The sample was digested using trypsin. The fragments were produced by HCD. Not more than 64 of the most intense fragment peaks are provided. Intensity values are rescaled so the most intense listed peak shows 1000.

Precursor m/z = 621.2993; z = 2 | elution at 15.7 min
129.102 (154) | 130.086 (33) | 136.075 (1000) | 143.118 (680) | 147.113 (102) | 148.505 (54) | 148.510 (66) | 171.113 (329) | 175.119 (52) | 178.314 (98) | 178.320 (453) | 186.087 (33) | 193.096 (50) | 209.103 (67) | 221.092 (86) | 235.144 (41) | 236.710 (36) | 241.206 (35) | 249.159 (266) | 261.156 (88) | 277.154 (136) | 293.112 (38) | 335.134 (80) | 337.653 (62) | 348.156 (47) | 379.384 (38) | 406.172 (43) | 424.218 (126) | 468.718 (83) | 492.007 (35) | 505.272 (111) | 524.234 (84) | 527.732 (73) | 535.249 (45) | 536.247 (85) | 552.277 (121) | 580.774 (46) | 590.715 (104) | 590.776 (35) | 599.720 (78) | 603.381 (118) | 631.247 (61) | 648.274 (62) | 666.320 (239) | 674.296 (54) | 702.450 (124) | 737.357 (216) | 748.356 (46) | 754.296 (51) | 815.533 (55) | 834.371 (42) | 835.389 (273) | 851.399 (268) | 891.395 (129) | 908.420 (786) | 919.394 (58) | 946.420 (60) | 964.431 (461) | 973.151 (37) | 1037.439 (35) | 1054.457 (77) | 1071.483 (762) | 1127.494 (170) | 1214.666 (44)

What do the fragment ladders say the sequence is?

The neutral mass is 1240.584 Da for the 2+ precursor at m/z 621.2993.

Reading the y ions from the C-terminus, with water plus a proton (19.018) as the start:
y1 147.113: +128.095 = K
y2 261.156: +114.043 = N
y3 424.218: +163.062 = Y
y4 552.277: +128.059 = Q
y5 666.320: +114.043 = N
y6 737.357: +71.037 = A
y7 851.399: +114.042 = N
y8 908.420: +57.021 = G
y9 1071.483: +163.063 = Y
From the final y ion to the whole peptide (MH+): 170.11 = a gap that could be A + V, or G + L/I

From these steps alone: [170.11 Da]YGNANQYNK.

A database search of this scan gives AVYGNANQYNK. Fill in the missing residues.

The gap of 170.11 is AV, calculated 170.106.
Whole peptide: calculated 1240.584 Da, measured 1240.584.

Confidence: 99%
Annotation: y1-H2O at 129.102, y1-NH3 at 130.086, Imm-Y at 136.075, a2 at 143.118, y1 at 147.113, b2 at 171.113, internal NA at 186.087, internal YG-CO at 193.096, internal YG at 221.092, y2 at 261.156, internal YGN at 335.134, internal NQY at 406.172, y3 at 424.218, y9-NH3 2+ at 527.732, y4-NH3 at 535.249, y9 2+ at 536.247, y4 at 552.277, y5 at 666.320, y6 at 737.357, y7-NH3 at 834.371, y7 at 851.399, y8-NH3 at 891.395, y8 at 908.420, y9-NH3 at 1054.457, y9 at 1071.483